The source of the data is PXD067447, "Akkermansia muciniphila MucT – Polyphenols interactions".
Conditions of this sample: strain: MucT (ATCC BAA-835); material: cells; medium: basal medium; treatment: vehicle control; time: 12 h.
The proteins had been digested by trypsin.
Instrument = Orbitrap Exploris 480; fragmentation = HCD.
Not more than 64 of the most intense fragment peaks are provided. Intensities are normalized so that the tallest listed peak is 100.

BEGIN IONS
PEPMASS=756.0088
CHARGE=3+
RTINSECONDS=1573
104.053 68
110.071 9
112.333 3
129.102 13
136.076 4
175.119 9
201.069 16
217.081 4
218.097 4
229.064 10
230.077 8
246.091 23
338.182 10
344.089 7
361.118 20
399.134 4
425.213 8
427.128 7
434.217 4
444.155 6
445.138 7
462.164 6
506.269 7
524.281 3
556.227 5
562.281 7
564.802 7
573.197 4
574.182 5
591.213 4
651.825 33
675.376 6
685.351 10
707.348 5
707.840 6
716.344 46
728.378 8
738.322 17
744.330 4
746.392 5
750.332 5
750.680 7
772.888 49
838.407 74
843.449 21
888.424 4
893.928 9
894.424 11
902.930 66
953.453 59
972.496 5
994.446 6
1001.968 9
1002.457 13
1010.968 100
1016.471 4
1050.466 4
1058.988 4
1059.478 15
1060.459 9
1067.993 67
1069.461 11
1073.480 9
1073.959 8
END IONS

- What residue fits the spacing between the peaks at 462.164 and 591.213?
  The gap comes to 129.049. The residue that fits is glutamate (E), residue mass 129.043.

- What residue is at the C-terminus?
  The residue is arginine (R).

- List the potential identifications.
  MNDTEMIEC(pam)REPALQMQR - fairly confident

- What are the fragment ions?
  1010.968 -> y16^2 | 838.407 -> y13^2 | 104.053 -> imm. M | 1067.993 -> y17^2 | 902.930 -> y14^2 | 953.453 -> y15^2 | 772.888 -> y12^2 | 716.344 -> y11^2 | 651.825 -> y10^2 | 246.091 -> b2 | 843.449 -> y7 | 361.118 -> b3 | 1059.478 -> y17-NH3^2 | 1002.457 -> y16-NH3^2 | 894.424 -> y14-NH3^2 | 338.182 -> y5^2 | 229.064 -> b2-NH3 | 175.119 -> y1 | 1001.968 -> y16-H2O^2 | 893.928 -> y14-H2O^2 | 230.077 -> internal ND | 445.138 -> b4-NH3 | 344.089 -> b3-NH3 | 562.281 -> y4 | 564.802 -> y9^2 | 444.155 -> b4-H2O | 707.840 -> y11-NH3^2 | 462.164 -> b4 | 972.496 -> y8 | 750.332 -> parent-NH3^3 | 574.182 -> b5-NH3 | 707.348 -> y11-H2O^2 | 746.392 -> y6 | 218.097 -> a2 | 1058.988 -> y17-H2O^2 | 591.213 -> b5 | 217.081 -> internal DT | 434.217 -> y3 | 573.197 -> b5-H2O

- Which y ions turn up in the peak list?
  y1, y3, y4, y5, y6, y7, y8, y9, y10, y11, y12, y13, y14, y15, y16 and y17.

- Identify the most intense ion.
  m/z 1010.968, ion y16^2, the last 16 residues (DTEMIECREPALQMQR), charge 2+.

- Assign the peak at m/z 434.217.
  mz=434.217; ion=y3; description=the last 3 residues (MQR), charge 1+

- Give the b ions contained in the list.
  b2, b3, b4 and b5.